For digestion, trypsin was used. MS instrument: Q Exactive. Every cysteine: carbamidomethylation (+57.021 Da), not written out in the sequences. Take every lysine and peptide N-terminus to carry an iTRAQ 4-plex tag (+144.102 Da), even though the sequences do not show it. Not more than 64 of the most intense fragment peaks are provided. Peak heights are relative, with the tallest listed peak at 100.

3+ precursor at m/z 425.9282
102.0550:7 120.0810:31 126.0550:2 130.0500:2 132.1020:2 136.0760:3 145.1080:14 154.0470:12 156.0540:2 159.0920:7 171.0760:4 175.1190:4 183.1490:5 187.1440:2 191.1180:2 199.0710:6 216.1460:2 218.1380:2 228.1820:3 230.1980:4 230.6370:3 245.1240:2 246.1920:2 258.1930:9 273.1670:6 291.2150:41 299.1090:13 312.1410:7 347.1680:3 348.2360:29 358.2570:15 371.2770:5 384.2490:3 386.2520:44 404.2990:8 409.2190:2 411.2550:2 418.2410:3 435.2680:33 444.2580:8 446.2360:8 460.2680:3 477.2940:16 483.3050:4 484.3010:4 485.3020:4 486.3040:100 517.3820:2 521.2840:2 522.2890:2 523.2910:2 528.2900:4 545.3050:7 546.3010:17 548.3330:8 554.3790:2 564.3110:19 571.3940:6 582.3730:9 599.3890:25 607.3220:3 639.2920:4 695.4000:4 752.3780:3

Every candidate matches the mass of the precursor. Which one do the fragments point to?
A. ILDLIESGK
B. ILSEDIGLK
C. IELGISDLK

A, that is, ILDLIESGK. Tally of matched b and y ions: 9 for A, 4 for B and 3 for C.

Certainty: firm, 99%
Explained peaks: 291.2150 is y1 | 348.2360 is y2 | 435.2680 is y3 | 218.1380 is y3^2 | 564.3110 is y4 | 258.1930 is b1 | 371.2770 is b2 | 486.3040 is b3 | 599.3890 is b4 | 418.2410 is y3-17 | 546.3010 is y4-18 | 230.1980 is a1 | 571.3940 is a4 | 102.0550 is imm. E | 145.1080 is cleaved tag